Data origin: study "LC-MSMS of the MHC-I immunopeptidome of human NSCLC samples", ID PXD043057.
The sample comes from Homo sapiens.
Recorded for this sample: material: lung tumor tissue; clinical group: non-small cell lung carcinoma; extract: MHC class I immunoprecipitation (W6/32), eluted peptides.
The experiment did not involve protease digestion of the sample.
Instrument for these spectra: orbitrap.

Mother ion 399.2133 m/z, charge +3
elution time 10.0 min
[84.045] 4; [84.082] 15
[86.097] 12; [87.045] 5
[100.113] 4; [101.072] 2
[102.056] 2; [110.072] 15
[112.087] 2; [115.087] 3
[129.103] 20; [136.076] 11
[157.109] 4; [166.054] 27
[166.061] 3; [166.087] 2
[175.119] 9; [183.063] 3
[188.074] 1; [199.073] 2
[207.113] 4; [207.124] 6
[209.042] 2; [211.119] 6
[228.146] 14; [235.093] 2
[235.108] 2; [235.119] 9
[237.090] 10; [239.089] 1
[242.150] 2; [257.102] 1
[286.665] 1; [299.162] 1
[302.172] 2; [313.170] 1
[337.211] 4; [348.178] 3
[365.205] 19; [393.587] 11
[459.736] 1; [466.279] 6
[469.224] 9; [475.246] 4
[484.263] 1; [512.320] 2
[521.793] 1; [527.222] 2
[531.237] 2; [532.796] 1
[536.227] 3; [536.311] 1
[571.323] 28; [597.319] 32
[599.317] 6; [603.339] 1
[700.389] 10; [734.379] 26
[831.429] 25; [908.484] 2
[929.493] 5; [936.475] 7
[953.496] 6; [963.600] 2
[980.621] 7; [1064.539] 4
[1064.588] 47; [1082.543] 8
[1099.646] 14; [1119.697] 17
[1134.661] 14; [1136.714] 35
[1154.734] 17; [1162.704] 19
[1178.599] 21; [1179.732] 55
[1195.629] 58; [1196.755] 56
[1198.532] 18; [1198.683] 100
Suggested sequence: ARHPHKYRM
Confidence in the match: 99%
PTMs: none
Molecular formula: C52H82N20O11S
Monoisotopic mass: 1194.6193 Da
Precursor mass error: -1.0 ppm
Explained intensity: 30%
Bond coverage: 5 of 8
From protein: rRNA 2'-O-methyltransferase fibrillarin (FBL, P22087)
Position in protein: 217-225
Species: Homo sapiens
Residues the ladder does not order: A1-R2, Y7-M9
Annotated peaks:
immonium K-NH3: 84.082
immonium H: 110.072
immonium R-NH3: 112.087
immonium Y: 136.076
b2-NH3: 211.119
b2: 228.146
y4²⁺: 299.162
a3: 337.211
b3-NH3: 348.178
b3: 365.205
y3: 469.224
a5: 571.323
y4: 597.319
b5: 599.317
y5: 734.379
y6: 831.429
prec: 1195.629